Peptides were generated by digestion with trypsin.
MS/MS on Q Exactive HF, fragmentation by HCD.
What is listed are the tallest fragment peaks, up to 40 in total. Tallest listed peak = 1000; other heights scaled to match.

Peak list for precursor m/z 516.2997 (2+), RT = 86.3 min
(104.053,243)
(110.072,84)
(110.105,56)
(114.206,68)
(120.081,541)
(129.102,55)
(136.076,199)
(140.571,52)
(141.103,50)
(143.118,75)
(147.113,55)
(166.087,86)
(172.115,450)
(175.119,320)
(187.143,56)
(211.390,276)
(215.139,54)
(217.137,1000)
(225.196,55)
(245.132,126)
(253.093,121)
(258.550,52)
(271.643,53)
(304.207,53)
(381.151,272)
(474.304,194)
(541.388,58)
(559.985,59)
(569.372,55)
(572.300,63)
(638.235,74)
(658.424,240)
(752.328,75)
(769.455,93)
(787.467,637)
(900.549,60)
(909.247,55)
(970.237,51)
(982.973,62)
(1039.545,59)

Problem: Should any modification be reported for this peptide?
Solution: The answer is no.

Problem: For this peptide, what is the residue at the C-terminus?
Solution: R, arginine.

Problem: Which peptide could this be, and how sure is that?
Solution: MIEAISLVR 99%

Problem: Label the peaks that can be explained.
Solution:
mz,ion
104.053,Imm-M
175.119,y1
217.137,a2
245.132,b2
474.304,y4
569.372,y5-H2O
658.424,y6
769.455,y7-H2O
787.467,y7
900.549,y8

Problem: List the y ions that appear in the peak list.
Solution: y1, y4, y6, y7 and y8.

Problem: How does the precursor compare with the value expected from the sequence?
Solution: The calculated m/z equals 516.2995; accordingly, the error equals +0.3 ppm.

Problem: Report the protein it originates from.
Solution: Adenylate cyclase type 5 (ADCY5, O95622), residues 544 to 552 (other genes whose proteins hold it: 1).

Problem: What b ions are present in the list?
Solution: b2.